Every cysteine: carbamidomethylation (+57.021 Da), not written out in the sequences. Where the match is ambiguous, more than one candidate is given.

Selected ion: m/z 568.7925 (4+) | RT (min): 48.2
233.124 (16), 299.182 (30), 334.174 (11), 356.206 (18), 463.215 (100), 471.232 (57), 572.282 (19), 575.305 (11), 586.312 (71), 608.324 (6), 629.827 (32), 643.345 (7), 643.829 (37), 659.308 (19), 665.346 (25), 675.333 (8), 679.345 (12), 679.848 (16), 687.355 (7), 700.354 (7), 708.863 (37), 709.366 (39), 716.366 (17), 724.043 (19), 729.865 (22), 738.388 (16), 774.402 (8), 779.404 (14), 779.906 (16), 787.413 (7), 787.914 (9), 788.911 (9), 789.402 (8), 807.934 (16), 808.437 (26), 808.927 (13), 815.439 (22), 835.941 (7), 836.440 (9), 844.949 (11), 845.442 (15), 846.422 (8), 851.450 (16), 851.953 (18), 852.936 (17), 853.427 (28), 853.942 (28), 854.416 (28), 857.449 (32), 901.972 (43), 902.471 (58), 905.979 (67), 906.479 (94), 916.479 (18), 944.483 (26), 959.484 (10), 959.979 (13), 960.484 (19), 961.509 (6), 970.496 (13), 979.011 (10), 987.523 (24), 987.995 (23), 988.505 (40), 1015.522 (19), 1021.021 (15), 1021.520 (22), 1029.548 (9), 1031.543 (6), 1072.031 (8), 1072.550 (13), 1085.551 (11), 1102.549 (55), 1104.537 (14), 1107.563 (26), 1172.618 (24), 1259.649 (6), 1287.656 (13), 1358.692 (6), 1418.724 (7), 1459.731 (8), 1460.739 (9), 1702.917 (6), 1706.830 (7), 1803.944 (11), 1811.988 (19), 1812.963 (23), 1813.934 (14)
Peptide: SQTERPVTADRASVVSTDGAPK
How sure: 99%
Other contenders: n/a
PTMs: none; Formula: C93H158N30O36; Explained intensity: 74%; Bonds covered: 17 of 21; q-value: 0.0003; Protein match: Signal-induced proliferation-associated 1-like protein 1 (Sipa1l1, Q8C0T5); Organism: Mus musculus; Neutral mass: 2271.141 Da; Stretches of unproven order: S1-Q2, R5-P6, A20-P21
Ions assigned:
463.215 → c4
906.479 → z18^2 iso1
586.312 → z12^2
905.979 → z18^2
902.471 → c17^2 iso1
471.232 → z5
1102.549 → c10
901.972 → c17^2
988.505 → c19^2 iso1
709.366 → c13^2 iso1
643.829 → z13^2
708.863 → c13^2
857.449 → z9
629.827 → c11^2
299.182 → z3
944.483 → z10
808.437 → c15^2 iso1
665.346 → c12^2
987.523 → c9
987.995 → c19^2
1021.520 → z20^2 iso1
729.865 → z15^2
815.439 → c7
960.484 → c18^2 iso2
572.282 → z6
659.308 → z7
1015.522 → z11
916.479 → c8
851.953 → c16^2 iso1
356.206 → z4
716.366 → c6
807.934 → c15^2
233.124 → c2
851.450 → c16^2
679.848 → z14^2 iso1
779.906 → z16^2 iso1
1021.021 → z20^2
779.404 → z16^2
1287.656 → z13+H
970.496 → z19^2
959.979 → c18^2 iso1
679.345 → z14^2
334.174 → c3
959.484 → c18^2
1460.739 → z15+H iso1
1459.731 → z15+H
1072.031 → c21^2
774.402 → y8
675.333 → y7
1031.543 → y11
1358.692 → z14+H

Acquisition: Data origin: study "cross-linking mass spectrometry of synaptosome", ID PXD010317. Sampled organism(s): Mus musculus. Experimental condition: run type: fraction series; strain: C57BL/6; material: hippocampus; extract: synaptosome fraction; treatment: DSSO cross-linking; fraction: SCX fraction 17. The proteins had been digested by trypsin. Recorded with ETD fragmentation (instrument: LTQ Orbitrap Elite).